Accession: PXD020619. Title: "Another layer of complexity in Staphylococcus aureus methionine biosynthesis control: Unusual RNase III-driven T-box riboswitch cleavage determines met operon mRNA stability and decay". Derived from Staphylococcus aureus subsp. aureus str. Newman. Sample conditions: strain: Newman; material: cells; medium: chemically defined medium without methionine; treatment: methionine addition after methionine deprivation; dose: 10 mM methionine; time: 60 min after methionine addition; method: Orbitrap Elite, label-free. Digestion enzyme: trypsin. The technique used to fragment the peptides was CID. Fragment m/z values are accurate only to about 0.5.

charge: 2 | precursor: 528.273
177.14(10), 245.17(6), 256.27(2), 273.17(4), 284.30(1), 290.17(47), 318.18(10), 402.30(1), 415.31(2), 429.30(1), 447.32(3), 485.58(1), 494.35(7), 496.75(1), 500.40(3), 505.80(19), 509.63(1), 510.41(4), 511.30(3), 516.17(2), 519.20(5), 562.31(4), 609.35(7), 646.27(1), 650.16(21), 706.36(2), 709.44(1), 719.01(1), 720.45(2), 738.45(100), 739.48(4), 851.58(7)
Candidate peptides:
#1 [+57.0215]-FIEDFSIK (80%)
Marked peaks:
mz,ion
177.14,a1
290.17,a2
318.18,b2
429.30,b3-H2O
447.32,b3
494.35,y4
562.31,b4
609.35,y5
720.45,y6-H2O
738.45,y6
739.48,y6 13C
851.58,y7